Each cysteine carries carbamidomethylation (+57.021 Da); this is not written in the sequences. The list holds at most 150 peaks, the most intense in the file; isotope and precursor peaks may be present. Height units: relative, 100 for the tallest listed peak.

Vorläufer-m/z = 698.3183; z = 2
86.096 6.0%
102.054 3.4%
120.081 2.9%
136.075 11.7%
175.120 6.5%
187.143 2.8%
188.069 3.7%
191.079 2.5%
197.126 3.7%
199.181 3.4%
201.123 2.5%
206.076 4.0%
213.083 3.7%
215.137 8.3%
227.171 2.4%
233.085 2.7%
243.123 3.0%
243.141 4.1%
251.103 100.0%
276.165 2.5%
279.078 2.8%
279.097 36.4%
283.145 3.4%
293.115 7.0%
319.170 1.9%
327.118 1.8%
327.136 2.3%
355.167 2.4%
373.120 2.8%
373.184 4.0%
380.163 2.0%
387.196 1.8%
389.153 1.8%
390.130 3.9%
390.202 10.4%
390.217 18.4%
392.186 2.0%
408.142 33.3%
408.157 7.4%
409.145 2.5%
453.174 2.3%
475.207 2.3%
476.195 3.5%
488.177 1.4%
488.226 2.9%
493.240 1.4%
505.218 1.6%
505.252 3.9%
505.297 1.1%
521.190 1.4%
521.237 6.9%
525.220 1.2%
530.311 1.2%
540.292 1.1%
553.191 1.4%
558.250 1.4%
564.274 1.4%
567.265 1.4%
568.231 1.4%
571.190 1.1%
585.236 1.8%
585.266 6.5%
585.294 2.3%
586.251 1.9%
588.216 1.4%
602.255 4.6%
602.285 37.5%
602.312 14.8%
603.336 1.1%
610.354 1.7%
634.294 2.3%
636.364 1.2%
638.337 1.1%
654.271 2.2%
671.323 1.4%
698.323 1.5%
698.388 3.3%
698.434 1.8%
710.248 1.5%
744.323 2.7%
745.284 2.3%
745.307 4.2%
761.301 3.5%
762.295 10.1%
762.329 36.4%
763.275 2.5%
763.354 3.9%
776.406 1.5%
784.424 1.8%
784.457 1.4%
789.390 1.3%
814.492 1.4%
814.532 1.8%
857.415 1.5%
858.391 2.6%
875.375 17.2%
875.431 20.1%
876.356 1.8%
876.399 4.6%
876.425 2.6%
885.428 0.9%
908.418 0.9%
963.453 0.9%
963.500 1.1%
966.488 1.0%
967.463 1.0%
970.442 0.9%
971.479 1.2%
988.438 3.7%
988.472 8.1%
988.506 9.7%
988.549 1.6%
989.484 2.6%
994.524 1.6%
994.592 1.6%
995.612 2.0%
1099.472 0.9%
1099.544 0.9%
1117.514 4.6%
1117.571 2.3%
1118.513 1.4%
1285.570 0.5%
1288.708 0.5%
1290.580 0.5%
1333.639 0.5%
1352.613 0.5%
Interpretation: DYELLCPDNTR
How sure: high
Precursor mass error: +6.0 ppm
Explained intensity: 63%
Bond coverage: 9 of 10
Neutral mass: 1394.622 Da
Peak assignments: immonium L/I 86.096 | immonium E 102.054 | immonium Y 136.075 | y1 175.120 | int. PD 213.083 | a2 251.103 | y2 276.165 | b2 279.097 | int. YE 293.115 | int. PDN 327.136 | int. CPD 373.120 | y3-NH3 373.184 | b3-H2O 390.130 | y3 390.217 | b3 408.142 | b3 iso1 409.145 | y4-NH3 488.226 | y4 505.252 | b4 521.237 | y5-NH3 585.266 | y5 602.285 | b5 634.294 | prec^2 698.323 | y6-H2O 744.323 | y6-NH3 745.284 | y6 762.329 | y7-H2O 857.415 | y7-NH3 858.391 | y7 875.431 | y7 iso1 876.425 | y8-H2O 970.442 | y8-NH3 971.479 | b8-H2O 988.438 | y8 988.472 | y8 iso1 989.484 | y9-H2O 1099.544 | y9 1117.514 | y9 iso1 1118.513

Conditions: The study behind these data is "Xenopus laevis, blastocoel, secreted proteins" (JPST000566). Sample organism: Xenopus laevis. Proteolytic enzyme: trypsin.